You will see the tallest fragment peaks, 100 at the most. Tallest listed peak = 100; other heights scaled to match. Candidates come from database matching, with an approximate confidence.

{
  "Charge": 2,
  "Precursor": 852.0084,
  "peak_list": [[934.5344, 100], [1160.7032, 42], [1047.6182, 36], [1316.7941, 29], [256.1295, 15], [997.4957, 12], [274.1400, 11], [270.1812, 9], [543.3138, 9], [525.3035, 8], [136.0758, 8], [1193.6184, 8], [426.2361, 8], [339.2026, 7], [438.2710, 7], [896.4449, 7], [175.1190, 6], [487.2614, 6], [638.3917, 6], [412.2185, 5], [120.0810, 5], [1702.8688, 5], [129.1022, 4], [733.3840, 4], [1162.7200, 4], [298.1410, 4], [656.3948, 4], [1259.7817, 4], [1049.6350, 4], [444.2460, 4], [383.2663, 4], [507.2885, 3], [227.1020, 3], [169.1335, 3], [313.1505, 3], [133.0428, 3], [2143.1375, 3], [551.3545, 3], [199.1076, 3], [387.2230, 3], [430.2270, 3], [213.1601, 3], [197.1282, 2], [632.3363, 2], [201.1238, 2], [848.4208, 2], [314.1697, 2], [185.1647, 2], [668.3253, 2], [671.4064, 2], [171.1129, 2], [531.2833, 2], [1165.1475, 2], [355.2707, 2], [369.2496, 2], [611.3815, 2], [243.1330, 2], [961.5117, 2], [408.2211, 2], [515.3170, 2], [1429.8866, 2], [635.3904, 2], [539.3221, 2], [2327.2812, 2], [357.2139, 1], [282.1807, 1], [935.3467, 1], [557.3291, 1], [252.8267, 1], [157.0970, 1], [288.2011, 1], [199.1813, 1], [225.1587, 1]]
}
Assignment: SSVIGVLLPTTAYILR
Posterior probability: 0.99
Mods: none
Theoretical neutral mass: 1702.0029 Da
Intensity explained: 70%
Source protein: Probable imidazolonepropionase (amdhd1, A7RX26)
Location: 300-315
Measured neutral mass: 1702.002 Da
Marked peaks:
129.1022 → int. GV-CO
136.0758 → immonium Y
157.0970 → int. GV
171.1129 → int. IG
175.1190 → y1
185.1647 → int. VI-CO
199.1076 → int. PT
213.1601 → int. VI
256.1295 → b3-H2O
270.1812 → int. VIG
274.1400 → b3
288.2011 → y2
357.2139 → int. SVIG
369.2496 → int. VIGV
383.2663 → int. IGVL
387.2230 → b4
426.2361 → b5-H2O
444.2460 → b5
515.3170 → a6
525.3035 → b6-H2O
543.3138 → b6
635.3904 → y5
638.3917 → b7-H2O
656.3948 → b7
934.5344 → y8
1047.6182 → y9
1160.7032 → y10
1259.7817 → y11
1316.7941 → y12
1429.8866 → y13

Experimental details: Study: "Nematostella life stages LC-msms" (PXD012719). Organism of origin: Nematostella vectensis. Proteolytic enzyme: trypsin. The mass spectrometer used for acquisition was Q Exactive. Charge deconvolution was applied to those fragments whose charge was readable.